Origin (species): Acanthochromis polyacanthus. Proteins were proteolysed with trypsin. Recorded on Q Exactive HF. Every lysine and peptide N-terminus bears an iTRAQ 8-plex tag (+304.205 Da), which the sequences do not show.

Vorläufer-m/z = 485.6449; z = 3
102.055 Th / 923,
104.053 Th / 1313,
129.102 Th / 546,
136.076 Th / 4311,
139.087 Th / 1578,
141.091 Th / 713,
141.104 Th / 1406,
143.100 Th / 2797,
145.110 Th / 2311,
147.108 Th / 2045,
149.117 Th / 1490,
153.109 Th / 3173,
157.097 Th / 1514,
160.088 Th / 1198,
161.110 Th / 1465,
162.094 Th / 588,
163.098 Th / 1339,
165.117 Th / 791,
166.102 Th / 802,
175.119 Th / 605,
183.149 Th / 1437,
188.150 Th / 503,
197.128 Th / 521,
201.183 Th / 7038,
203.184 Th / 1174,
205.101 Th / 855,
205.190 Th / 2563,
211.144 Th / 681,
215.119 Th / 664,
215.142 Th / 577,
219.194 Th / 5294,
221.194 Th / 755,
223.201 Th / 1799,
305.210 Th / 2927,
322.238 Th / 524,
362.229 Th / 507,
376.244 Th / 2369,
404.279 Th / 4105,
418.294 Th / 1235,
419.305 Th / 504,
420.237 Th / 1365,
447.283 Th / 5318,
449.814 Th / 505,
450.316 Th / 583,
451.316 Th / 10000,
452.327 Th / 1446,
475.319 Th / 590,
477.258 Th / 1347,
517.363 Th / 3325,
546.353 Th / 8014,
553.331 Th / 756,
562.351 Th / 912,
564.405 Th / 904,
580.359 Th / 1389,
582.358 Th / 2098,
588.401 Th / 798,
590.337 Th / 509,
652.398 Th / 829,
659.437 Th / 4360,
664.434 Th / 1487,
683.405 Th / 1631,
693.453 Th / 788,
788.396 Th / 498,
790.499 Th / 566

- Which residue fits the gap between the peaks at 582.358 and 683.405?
  For a gap of 101.047, the match is threonine (T), with residue mass 101.048.

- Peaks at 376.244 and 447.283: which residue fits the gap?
  The interval measures 71.039 and matches alanine (A), residue mass 71.037.

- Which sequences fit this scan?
  AAVLLTMK (99%)

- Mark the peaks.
  451.32,y1
582.36,y2
683.41,y3
376.24,b1
447.28,b2
546.35,b3
659.44,b4
104.05,imm M
305.21,cleaved tag

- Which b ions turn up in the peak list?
  b1, b2, b3 and b4.